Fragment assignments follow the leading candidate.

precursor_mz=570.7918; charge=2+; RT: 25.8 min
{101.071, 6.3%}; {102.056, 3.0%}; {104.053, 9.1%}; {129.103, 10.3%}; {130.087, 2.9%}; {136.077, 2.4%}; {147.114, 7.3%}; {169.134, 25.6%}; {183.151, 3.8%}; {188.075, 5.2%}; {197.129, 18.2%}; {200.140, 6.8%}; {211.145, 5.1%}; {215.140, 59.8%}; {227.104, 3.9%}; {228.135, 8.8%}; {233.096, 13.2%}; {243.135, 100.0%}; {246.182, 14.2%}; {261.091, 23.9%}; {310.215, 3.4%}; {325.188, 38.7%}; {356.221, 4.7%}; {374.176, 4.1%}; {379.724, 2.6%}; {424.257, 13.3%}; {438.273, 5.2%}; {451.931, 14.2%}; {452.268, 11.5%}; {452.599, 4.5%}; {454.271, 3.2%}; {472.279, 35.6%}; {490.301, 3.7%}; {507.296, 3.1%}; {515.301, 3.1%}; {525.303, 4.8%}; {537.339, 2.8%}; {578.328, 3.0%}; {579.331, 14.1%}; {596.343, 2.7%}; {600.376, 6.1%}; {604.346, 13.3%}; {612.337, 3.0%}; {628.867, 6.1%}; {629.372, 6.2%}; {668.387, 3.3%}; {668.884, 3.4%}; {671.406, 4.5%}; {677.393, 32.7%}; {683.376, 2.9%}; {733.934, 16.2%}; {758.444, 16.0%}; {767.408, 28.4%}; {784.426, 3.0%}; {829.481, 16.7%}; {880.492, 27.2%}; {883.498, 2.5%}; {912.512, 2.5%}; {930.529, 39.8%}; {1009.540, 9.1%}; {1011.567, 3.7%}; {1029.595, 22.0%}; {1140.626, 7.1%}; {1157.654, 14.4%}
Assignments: {"y4": 490.301, "y5 +N": 604.346, "y6 +Y": 767.408, "y7 +I": 880.492, "y8 +E": 1009.540, "b2 +ME": 261.091, "b3 +I": 374.176, "a2": 233.096, "imm E": 102.056, "imm M": 104.053, "imm Y": 136.077}
Likeliest peptide: MEIYNTLTR
Estimated confidence: 99%
Molecular formula: C49H81N13O16S
Calculated monoisotopic mass: 1139.5645 Da
Mass error: +4.0 ppm
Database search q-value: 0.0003
Order not fixed by the main ion series: T6-R9

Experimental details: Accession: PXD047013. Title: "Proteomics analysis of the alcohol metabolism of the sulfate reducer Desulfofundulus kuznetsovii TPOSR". The sample derives from Desulfofundulus sp. TPOSR. The sample: strain: TPOSR (DSM 110707); genome: GCF_011393055.1; material: cells; treatment: lactate (20 mM) as electron donor; time: mid-exponential phase. The peptides result from digestion with trypsin. Spectra from Orbitrap Exploris 480, fragmentation method HCD.